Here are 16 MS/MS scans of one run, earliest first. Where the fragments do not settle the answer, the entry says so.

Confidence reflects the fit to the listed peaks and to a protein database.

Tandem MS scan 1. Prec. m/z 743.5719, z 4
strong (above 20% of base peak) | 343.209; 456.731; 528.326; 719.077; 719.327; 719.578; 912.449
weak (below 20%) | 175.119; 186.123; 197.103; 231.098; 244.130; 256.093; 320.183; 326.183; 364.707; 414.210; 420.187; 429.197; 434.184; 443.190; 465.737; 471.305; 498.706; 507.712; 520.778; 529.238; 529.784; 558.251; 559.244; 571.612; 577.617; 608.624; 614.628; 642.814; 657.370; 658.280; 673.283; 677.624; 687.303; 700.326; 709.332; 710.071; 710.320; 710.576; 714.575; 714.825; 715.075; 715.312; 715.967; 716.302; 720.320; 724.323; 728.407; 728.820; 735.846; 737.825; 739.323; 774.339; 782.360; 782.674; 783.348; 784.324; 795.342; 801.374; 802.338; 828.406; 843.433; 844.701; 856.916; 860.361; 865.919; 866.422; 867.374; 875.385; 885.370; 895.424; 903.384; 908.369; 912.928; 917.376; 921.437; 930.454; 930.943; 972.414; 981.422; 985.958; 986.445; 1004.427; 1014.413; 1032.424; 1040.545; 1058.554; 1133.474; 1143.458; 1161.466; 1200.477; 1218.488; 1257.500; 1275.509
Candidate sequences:
#1 QQAC(cam)SRRGTES(ph)C(cam)AAVGHPAAGSS(ph)PAAAR (0.20)
#2 QQAC(cam)S(ph)RRGTESC(cam)AAVGHPAAGSS(ph)PAAAR (0.15)
#3 QQAC(cam)SRRGT(ph)ESC(cam)AAVGHPAAGSS(ph)PAAAR (0.10)
#4 QQAC(cam)SRRGTES(ph)C(cam)AAVGHPAAGS(ph)SPAAAR (0.05)
Positional isomers that this scan does not fully resolve.
What each peak is for the leading candidate:
- prec-H3PO4++++ isotope, 719.327
- prec-H3PO4++++ 2nd isotope, 719.578
- prec-H3PO4++++, 719.077
- y16++, 735.846
- y9++, 434.184
- y20++, 1014.413
- y1, 175.119
- y7, 739.323
- b13-H3PO4++, 737.825
- y15++, 700.326
- y9, 867.374

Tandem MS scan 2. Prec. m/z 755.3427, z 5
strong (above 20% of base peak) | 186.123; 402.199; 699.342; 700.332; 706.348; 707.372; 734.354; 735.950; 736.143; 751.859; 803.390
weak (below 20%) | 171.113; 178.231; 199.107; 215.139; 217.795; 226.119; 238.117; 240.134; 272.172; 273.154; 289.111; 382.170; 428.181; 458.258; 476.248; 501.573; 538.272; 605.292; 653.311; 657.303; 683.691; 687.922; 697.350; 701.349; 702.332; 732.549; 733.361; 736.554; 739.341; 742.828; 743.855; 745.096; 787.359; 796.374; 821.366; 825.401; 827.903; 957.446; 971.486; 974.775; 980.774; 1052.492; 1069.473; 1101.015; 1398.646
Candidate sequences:
#1 LEKSDQS(ph)STEDSGKPTGGNSGKPTGGDSGKPTEAGSNK (0.25)
#2 LEKSDQSSTEDS(ph)GKPTGGNSGKPTGGDSGKPTEAGSNK (0.25)
#3 LEKSDQSS(ph)TEDSGKPTGGNSGKPTGGDSGKPTEAGSNK (0.20)
#4 LEKSDQSST(ph)EDSGKPTGGNSGKPTGGDSGKPTEAGSNK (0.15)
Positional isomers that this scan does not fully resolve.
What each peak is for the leading candidate:
- y8, 803.390
- y16++, 751.859
- int GK, 186.123
- y7, 706.348
- y24+++, 734.354
- y8++, 402.199
- y6, 605.292
- y16+++, 501.573
- y5, 476.248
- int PT-CO, 171.113
- b6, 701.349
- a2, 215.139
- int PT, 199.107
- y24++, 1101.015
- y23++, 1052.492
- y11++, 538.272
- int PTGGD, 428.181
- y10-NH3, 971.486
- b4, 458.258
- int SGK, 273.154

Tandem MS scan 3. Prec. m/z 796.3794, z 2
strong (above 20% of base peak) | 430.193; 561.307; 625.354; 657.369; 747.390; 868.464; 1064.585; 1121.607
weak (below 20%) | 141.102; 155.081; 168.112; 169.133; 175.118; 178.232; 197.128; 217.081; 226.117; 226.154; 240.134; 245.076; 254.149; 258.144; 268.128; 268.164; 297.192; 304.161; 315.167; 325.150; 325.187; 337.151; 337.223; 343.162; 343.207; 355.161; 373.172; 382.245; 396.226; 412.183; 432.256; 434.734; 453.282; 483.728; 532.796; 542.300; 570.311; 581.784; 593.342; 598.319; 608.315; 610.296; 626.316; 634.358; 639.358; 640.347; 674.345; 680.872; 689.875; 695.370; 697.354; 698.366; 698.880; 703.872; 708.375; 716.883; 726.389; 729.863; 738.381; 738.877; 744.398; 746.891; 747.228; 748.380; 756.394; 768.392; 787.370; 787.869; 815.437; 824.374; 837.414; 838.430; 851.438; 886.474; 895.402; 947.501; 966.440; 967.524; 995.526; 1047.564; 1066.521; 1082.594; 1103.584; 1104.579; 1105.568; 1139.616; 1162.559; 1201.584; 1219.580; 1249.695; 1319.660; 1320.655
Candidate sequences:
#1 DEKGPVAAS(ph)PQKER (0.99)
What each peak is:
- prec-H3PO4++, 747.390
- y11-H3PO4, 1121.607
- y5, 657.369
- y10-H3PO4, 1064.585
- y8-H3PO4, 868.464
- y12-H3PO4++, 625.354
- y11-H3PO4++, 561.307
- b4, 430.193
- y6-H3PO4, 726.389
- y1, 175.118
- y13-H3PO4++, 689.875
- b4-H2O, 412.183
- y11, 1219.580
- y8, 966.440
- y11++, 610.296
- y9-H3PO4, 967.524
- y2, 304.161
- y10, 1162.559
- y10-H3PO4++, 532.796
- a2, 217.081
- int EK-H2O, 240.134
- y12++, 674.345
- b3-H2O, 355.161
- int PV-CO, 169.133
- int GP, 155.081
- b6, 626.316
- y3, 432.256
- y13-H2O++, 729.863
- y7, 895.402
- b9-H3PO4, 837.414
- b2, 245.076
- int GPV, 254.149
- prec-NH3++, 787.869
- int KGPV, 382.245
- y6, 824.374
- y5-NH3, 640.347
- b7, 697.354
- int PV, 197.128
- y8-H3PO4++, 434.734
- int GPVA, 325.187
- a6, 598.319
- b3, 373.172
- y10++, 581.784
- b13-H3PO4 isotope, 1320.655
- int PQ, 226.117
- prec-H2O++, 787.370
- int EKG, 315.167
- b8, 768.392
- y8++, 483.728
- y5-H2O, 639.358
- y11-H2O, 1201.584
- y12-H3PO4, 1249.695
- int PVA, 268.164
- y4-H2O, 542.300
- int EK, 258.144
- b13-H3PO4, 1319.660

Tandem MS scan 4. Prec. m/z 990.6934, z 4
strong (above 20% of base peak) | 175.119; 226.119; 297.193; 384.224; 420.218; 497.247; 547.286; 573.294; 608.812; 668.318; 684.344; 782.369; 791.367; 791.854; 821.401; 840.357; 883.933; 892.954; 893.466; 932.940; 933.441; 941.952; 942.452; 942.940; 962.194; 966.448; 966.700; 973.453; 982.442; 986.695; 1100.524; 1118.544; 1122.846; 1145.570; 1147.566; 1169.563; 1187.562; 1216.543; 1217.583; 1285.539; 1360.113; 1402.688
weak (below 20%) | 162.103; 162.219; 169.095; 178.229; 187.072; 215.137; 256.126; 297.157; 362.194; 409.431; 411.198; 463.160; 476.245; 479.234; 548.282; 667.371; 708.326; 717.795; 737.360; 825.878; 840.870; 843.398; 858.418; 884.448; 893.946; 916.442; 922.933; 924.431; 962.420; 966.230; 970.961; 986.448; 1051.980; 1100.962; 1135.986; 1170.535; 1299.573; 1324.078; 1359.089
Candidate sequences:
#1 ERQT(ph)PERPTEEPGPQEEEGETAGEAPQVHHAATER (0.85)
What each peak is:
- b4-H3PO4, 497.247
- y10, 1145.570
- y10++, 573.294
- y6, 684.344
- y7, 821.401
- y5, 547.286
- y13, 1402.688
- prec-NH3++++ isotope, 986.695
- y11++, 608.812
- y1, 175.119
- b11-H3PO4++, 668.318
- prec-NH3++++, 986.448
- b25-H3PO4++, 1359.089
- b16-H2O++, 962.420
- y16-H2O++, 843.398
- y4, 476.245
- int APQ, 297.157
- y14++, 737.360
- y7++, 411.198

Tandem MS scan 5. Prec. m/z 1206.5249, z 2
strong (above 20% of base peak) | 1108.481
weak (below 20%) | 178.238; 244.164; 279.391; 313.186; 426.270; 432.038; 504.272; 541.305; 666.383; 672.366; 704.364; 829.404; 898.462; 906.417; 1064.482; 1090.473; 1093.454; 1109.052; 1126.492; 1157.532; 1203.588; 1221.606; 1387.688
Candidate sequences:
#1 TSNSVEKT(ph)PS(ph)PPEPEPAGTAQK (0.20)
#2 T(ph)SNSVEKTPS(ph)PPEPEPAGTAQK (0.15)
#3 TS(ph)NSVEKTPS(ph)PPEPEPAGTAQK (0.15)
#4 TSNS(ph)VEKTPS(ph)PPEPEPAGTAQK (0.10)
Positional isomers that this scan does not fully resolve.
What each peak is for the leading candidate:
- y12, 1221.606
- y7, 672.366
- y9, 898.462
- b8-H3PO4, 829.404
- prec-H3PO4++, 1157.532
- y12-H2O, 1203.588
- y14-H3PO4, 1387.688
- b10-H3PO4, 1093.454
- y5, 504.272

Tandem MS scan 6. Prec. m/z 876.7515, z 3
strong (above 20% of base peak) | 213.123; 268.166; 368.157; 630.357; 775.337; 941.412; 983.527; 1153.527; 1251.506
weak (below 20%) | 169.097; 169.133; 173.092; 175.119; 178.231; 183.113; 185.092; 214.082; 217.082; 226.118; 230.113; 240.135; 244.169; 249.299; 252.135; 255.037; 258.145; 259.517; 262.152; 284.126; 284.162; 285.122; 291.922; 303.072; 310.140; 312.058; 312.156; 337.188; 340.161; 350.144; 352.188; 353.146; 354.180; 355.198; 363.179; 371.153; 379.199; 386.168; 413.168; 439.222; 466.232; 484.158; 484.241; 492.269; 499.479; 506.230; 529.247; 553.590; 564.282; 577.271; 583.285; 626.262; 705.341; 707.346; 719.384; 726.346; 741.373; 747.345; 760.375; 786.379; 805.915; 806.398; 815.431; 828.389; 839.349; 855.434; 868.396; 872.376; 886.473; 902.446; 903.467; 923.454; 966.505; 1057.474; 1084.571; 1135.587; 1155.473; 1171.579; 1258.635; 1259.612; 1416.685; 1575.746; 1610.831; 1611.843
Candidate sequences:
#1 S(ph)SGATPVSGPPPPSASSTPAGQPTAVSR (0.45)
#2 SS(ph)GATPVSGPPPPSASSTPAGQPTAVSR (0.25)
#3 SSGAT(ph)PVSGPPPPSASSTPAGQPTAVSR (0.20)
#4 SSGATPVS(ph)GPPPPSASSTPAGQPTAVSR (0.05)
Positional isomers that this scan does not fully resolve.
What each peak is for the leading candidate:
- y10, 983.527
- y6, 630.357
- y8, 815.431
- b5-H3PO4, 386.168
- y9, 886.473
- y10++, 492.269
- int PVS, 284.162
- y1, 175.119
- b3-H3PO4, 214.082
- int PPPS, 379.199
- y17++, 805.915
- b2, 255.037
- y11, 1084.571
- y17 isotope, 1611.843
- y13, 1258.635
- y10-NH3, 966.505
- y2, 262.152
- int PAG, 226.118
- b9-H3PO4, 726.346
- int GPP, 252.135
- b4-H3PO4, 285.122
- int AVS-H2O, 240.135
- b3, 312.058
- y17, 1610.831
- int GAT, 230.113
- int AVS, 258.145

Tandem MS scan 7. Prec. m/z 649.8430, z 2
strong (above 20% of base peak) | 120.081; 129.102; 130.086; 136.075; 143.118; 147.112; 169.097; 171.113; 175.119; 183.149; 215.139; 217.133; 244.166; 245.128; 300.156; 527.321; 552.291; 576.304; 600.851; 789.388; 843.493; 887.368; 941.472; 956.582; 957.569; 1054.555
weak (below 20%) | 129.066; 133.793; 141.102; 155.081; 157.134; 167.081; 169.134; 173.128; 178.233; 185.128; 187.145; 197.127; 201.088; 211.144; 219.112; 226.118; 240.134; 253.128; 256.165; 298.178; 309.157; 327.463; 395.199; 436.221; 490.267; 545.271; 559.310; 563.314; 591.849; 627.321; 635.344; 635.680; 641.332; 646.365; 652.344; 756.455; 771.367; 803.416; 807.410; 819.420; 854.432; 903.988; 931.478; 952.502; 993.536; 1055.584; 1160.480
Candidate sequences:
#1 FPISTTKIS(ph)PK (0.95)
What each peak is:
- y1-H2O, 129.102
- y8-H3PO4, 843.493
- prec-H3PO4++, 600.851
- y10-H3PO4++, 527.321
- y8, 941.472
- a2, 217.133
- b2, 245.128
- Imm-F, 120.081
- y10++, 576.304
- y9-H3PO4, 956.582
- y1, 147.112
- y9, 1054.555
- y2, 244.166
- y1-NH3, 130.086
- prec-NH3++, 641.332
- y5, 652.344
- y7, 854.432
- y7-H3PO4, 756.455
- int PIS, 298.178

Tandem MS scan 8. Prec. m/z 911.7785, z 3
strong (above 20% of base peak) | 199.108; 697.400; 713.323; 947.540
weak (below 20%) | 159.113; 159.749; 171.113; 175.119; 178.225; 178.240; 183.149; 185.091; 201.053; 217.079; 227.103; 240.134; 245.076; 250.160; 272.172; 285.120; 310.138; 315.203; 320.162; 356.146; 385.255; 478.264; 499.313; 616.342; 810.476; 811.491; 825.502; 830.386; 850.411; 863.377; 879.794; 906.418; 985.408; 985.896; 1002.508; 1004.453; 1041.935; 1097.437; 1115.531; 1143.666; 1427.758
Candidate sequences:
#1 KSVYGVTDETQSQS(ph)PVHIPSQPIR (0.70)
#2 KSVYGVTDETQS(ph)QSPVHIPSQPIR (0.10)
Positional isomers that this scan does not fully resolve.
What each peak is for the leading candidate:
- y6, 697.400
- b2-NH3, 199.108
- y8, 947.540
- y7, 810.476
- y1, 175.119
- y10, 1143.666
- y3, 385.255
- y13-H3PO4, 1427.758
- int PS, 185.091
- b4, 478.264
- b6-H2O, 616.342
- int VYG, 320.162
- b3, 315.203
- int TD, 217.079
- int DE, 245.076

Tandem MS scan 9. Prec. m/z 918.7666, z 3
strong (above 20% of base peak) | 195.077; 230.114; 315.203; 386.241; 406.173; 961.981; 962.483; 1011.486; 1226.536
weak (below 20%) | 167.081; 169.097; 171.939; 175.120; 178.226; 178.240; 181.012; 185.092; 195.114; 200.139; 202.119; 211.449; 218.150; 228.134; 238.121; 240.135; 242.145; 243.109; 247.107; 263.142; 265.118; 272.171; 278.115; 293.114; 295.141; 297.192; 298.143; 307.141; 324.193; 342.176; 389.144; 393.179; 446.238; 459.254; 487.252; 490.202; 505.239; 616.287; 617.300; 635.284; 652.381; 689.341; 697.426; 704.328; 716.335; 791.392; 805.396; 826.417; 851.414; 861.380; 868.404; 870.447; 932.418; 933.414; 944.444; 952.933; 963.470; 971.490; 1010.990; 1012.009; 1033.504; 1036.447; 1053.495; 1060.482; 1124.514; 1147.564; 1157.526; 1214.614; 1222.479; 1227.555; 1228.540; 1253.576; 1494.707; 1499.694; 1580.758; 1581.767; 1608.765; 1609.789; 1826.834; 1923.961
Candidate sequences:
#1 TQYNQVPSEDFERAPQS(ph)PTLAPAK (0.85)
#2 TQYNQVPS(ph)EDFERAPQSPTLAPAK (0.05)
Positional isomers that this scan does not fully resolve.
What each peak is for the leading candidate:
- y3, 315.203
- b2, 230.114
- y18-H3PO4++ isotope, 962.483
- y4, 386.241
- y18-H3PO4++, 961.981
- int QYN, 406.173
- y7, 697.426
- y2, 218.150
- b5, 635.284
- int APA, 240.135
- y2-H2O, 200.139
- int NQV, 342.176
- y3-H2O, 297.192
- int YNQV, 505.239
- b6-H2O, 716.335
- a2, 202.119
- b3, 393.179

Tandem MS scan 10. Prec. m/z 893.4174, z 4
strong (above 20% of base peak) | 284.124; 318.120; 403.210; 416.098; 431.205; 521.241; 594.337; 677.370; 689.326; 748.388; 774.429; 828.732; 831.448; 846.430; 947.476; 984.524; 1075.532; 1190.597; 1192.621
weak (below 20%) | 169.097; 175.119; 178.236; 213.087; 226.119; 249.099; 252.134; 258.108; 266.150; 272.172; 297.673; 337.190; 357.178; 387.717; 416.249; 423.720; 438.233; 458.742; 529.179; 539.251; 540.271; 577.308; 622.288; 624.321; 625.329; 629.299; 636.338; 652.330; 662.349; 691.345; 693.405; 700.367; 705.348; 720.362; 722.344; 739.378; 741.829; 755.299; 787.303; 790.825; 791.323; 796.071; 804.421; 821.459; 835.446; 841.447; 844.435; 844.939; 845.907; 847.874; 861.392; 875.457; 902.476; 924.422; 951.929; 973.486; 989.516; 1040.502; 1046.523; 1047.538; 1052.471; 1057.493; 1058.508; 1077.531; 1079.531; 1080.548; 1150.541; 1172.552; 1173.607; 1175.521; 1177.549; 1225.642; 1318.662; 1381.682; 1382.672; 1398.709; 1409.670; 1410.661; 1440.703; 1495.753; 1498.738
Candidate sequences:
#1 RPPGVHNSAYIGC(cam)PS(ph)DPDLPADVQTPSSTELGR (0.90)
What each peak is:
- y8, 846.430
- y10, 1075.532
- y9, 947.476
- b11, 1192.621
- b10++, 540.271
- y8++, 423.720
- b18-H3PO4++, 951.929
- b9++, 458.742
- y10-NH3, 1058.508
- b13 isotope, 1410.661
- y6, 662.349
- y1, 175.119
- b13++, 705.348
- b10, 1079.531
- b13, 1409.670
- y14-NH3, 1440.703
- b12++, 625.329
- a13, 1381.682
- y14-H2O++, 720.362

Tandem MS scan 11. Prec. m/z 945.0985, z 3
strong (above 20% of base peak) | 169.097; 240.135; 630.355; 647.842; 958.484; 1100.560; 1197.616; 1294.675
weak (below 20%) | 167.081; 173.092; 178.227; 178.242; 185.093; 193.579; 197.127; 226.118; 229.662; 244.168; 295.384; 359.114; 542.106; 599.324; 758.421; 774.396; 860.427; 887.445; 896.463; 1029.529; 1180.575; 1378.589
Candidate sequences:
#1 (pyro)-QM(ox)HVSS(ph)VDYGNELPPAAAEQPTSIGR (0.30)
#2 (pyro)-QM(ox)HVS(ph)SVDYGNELPPAAAEQPTSIGR (0.30)
#3 (pyro)-QM(ox)HVSSVDY(ph)GNELPPAAAEQPTSIGR (0.25)
Positional isomers that this scan does not fully resolve.
What each peak is for the leading candidate:
- y13++, 647.842
- y13, 1294.675
- y12, 1197.616
- y6, 630.355
- y11, 1100.560
- int PAA, 240.135
- y9, 958.484
- int PA, 169.097
- int QP, 226.118
- y7, 758.421
- y10, 1029.529
- y8, 887.445
- y12-NH3, 1180.575
- y12++, 599.324

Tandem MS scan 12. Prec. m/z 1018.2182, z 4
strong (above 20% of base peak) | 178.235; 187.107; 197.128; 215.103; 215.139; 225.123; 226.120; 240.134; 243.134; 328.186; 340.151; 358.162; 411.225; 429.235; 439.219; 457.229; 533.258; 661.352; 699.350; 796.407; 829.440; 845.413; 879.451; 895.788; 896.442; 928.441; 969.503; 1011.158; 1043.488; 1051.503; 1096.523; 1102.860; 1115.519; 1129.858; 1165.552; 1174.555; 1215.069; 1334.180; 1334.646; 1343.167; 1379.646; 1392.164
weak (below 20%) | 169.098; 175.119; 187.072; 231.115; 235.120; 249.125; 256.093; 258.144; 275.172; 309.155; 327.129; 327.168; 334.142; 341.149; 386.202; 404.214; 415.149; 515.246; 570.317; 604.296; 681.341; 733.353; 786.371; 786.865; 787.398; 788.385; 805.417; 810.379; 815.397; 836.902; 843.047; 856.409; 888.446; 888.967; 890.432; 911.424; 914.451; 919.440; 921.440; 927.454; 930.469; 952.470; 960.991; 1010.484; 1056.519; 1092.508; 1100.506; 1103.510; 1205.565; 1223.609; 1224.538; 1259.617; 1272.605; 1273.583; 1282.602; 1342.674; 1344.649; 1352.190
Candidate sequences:
#1 EIDVLEFGESAPAASKENSAAPS(ph)PGRPQSAS(ph)PAKEEQK (0.65)
#2 EIDVLEFGES(ph)APAASKENSAAPSPGRPQSAS(ph)PAKEEQK (0.10)
Positional isomers that this scan does not fully resolve.
What each peak is for the leading candidate:
- b3-H2O, 340.151
- a2, 215.139
- b3, 358.162
- y17-H3PO4++, 928.441
- b4, 457.229
- y7, 829.440
- b2, 243.134
- b4-H2O, 439.219
- b2-H2O, 225.123
- y9-H3PO4, 969.503
- y4, 533.258
- y15-H3PO4++, 796.407
- a4, 429.235
- int APA, 240.134
- y15++, 845.413
- int IDV, 328.186
- y5, 661.352
- b6, 699.350
- y3, 404.214
- int EFG, 334.142
- b5, 570.317
- y2-NH3, 258.144
- y4-H2O, 515.246
- y3-H2O, 386.202
- int SAPA, 327.168
- y2, 275.172
- b6-H2O, 681.341

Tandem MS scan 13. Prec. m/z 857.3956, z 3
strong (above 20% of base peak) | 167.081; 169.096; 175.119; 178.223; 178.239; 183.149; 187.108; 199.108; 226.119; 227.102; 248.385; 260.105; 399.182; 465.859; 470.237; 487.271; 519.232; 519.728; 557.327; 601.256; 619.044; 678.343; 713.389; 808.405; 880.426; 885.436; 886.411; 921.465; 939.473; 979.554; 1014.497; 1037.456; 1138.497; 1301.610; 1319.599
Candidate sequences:
#1 KMQVPTAEEMSSLTPESS(ph)PELAK (0.65)
#2 KMQVPTAEEMSSLTPES(ph)SPELAK (0.20)
Positional isomers that this scan does not fully resolve.
What each peak is for the leading candidate:
- y5, 557.327
- y9, 1037.456
- b9, 1014.497
- y9-H3PO4, 939.473
- b4, 487.271
- b12-H2O, 1301.610
- y9++, 519.232
- b12, 1319.599
- b8, 885.436
- y10, 1138.497
- int MQ, 260.105
- int PE, 227.102
- b16++, 880.426
- y7-H3PO4, 713.389
- b4-NH3, 470.237
- int PT, 199.108

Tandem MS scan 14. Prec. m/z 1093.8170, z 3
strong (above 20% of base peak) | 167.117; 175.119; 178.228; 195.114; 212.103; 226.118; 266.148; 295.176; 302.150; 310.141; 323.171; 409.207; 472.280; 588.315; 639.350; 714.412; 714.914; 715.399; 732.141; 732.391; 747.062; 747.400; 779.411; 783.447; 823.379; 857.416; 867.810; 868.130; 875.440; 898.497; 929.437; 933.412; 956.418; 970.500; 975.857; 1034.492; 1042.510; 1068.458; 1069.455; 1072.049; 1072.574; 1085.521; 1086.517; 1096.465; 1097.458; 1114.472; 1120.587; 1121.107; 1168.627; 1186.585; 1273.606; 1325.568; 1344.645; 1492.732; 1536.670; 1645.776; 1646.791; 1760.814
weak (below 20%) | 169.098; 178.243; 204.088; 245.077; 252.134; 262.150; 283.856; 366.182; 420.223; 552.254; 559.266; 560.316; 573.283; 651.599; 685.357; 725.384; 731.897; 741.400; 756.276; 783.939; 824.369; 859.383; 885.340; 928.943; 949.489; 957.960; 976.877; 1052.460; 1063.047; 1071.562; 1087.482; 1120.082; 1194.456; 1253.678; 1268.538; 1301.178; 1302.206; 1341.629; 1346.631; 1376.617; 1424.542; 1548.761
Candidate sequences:
#1 GSSEAS(ph)PSRDASPGGPGGPGFASTDISMYTLSR (0.55)
#2 GSSEASPSRDAS(ph)PGGPGGPGFASTDISMYTLSR (0.10)
#3 GSS(ph)EASPSRDASPGGPGGPGFASTDISMYTLSR (0.10)
#4 GS(ph)SEASPSRDASPGGPGGPGFASTDISMYTLSR (0.05)
Positional isomers that this scan does not fully resolve.
What each peak is for the leading candidate:
- y12, 1344.645
- y11, 1273.606
- y8, 970.500
- y7, 857.416
- b12-H3PO4, 1114.472
- y10, 1186.585
- y1, 175.119
- y15 isotope, 1646.791
- y9 isotope, 1086.517
- y9, 1085.521
- b15-H3PO4, 1325.568
- y15, 1645.776
- y18++ isotope, 929.437
- y5, 639.350
- int PGF, 302.150
- y21++, 1034.492
- b18-H3PO4, 1536.670
- int PGG, 212.103
- b12-H2O, 1194.456
- y18++, 928.943
- y2, 262.150
- b14-H3PO4, 1268.538

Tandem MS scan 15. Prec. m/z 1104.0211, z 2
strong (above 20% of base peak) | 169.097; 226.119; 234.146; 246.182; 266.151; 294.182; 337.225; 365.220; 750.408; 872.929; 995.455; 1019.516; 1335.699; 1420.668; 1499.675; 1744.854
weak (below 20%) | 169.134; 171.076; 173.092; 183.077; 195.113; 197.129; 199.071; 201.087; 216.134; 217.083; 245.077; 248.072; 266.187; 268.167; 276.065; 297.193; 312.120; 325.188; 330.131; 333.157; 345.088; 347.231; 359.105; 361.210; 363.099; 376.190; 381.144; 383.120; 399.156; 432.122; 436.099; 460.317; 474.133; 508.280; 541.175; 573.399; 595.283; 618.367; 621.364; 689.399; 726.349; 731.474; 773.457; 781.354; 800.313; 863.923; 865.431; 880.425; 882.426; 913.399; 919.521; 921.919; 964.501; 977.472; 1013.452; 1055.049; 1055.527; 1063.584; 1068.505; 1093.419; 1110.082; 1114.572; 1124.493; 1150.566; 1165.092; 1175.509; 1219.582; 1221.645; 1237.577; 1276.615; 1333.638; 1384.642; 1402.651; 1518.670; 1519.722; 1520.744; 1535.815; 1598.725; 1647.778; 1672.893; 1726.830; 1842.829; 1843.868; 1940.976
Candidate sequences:
#1 APPVPGAVSGGS(ph)GEVDELFDVK (0.95)
What each peak is:
- b3, 266.151
- y18-H3PO4, 1744.854
- b2, 169.097
- a4, 337.225
- b4, 365.220
- int PPV, 294.182
- y14-H3PO4, 1420.668
- int PGA, 226.119
- y18-H3PO4++, 872.929
- y2, 246.182
- y21-H3PO4++, 1019.516
- y6, 750.408
- y4, 508.280
- y10, 1150.566
- int VPGA, 325.188
- y7, 865.431
- y3, 361.210
- int PP, 195.113
- y18++, 921.919
- y15-H3PO4, 1519.722
- y13-H3PO4, 1333.638
- int PV-CO, 169.134
- y12-H3PO4, 1276.615
- y5, 621.364
- y8, 964.501
- y18, 1842.829
- y20-H3PO4, 1940.976
- b8, 689.399
- y18-NH3++, 913.399
- y21++, 1068.505
- int PV, 197.129
- y17-H3PO4, 1647.778
- int DE-CO, 217.083
- int DE, 245.077
- int LFD, 376.190
- y11-H3PO4, 1219.582
Probably co-isolated: EAESC(cam)DC(cam)LQGFQLTHSLGGGTGSGMGTLLISK/3 at m/z 1104.52, with b2 201.087, y2 234.146, b3 330.131, y3 347.231, y4 460.317, y5 573.399, y7 731.474, y11 1063.584, y15 1335.699, y17 1535.815

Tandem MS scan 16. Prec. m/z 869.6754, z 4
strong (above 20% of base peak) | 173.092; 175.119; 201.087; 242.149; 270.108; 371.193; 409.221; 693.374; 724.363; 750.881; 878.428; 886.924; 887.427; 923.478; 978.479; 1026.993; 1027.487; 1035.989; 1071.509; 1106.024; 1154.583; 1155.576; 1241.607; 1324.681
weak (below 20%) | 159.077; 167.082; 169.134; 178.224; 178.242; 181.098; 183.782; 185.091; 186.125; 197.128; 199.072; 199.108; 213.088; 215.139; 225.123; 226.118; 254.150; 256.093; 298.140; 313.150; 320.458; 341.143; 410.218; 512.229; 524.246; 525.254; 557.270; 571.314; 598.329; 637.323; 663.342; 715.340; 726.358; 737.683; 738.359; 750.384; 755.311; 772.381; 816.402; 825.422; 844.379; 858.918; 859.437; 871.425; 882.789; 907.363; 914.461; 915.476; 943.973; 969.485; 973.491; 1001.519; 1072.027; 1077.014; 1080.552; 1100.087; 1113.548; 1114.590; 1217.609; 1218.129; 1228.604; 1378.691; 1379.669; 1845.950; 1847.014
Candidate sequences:
#1 LQELC(cam)APDSS(ph)PPGVVPVLSAHSPSVGSEYFIR (0.70)
#2 LQELC(cam)APDS(ph)SPPGVVPVLSAHSPSVGSEYFIR (0.15)
Positional isomers that this scan does not fully resolve.
What each peak is for the leading candidate:
- y10 isotope, 1155.576
- y10, 1154.583
- y17++, 923.478
- b2, 242.149
- y11, 1241.607
- y1, 175.119
- b3, 371.193
- y12, 1378.691
- y17, 1845.950
- y7, 871.425
- y17-H2O++, 914.461
- y15-H2O++, 816.402
- b6, 715.340
- b2-NH3, 225.123
- y4, 598.329
- y15++, 825.422

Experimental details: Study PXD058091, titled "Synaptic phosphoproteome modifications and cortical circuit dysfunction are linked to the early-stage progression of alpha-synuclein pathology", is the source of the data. In terms of species, the sample is from Mus musculus. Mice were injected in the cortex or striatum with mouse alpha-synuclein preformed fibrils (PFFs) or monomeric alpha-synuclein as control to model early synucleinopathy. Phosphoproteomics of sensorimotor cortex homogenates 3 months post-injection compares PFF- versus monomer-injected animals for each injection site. Cortex homogenized in ammonium bicarbonate with inhibitors, acetone precipitated, reduced/alkylated (iodoethanol), barocycler trypsin digestion, C18 desalting, PolyMAC phosphopeptide enrichment; nanoLC C18 160-min gradient, Orbitrap Fusion Lumos DDA HCD. Protein cleavage by trypsin. Mass spectrometer Orbitrap Fusion Lumos, fragmentation HCD.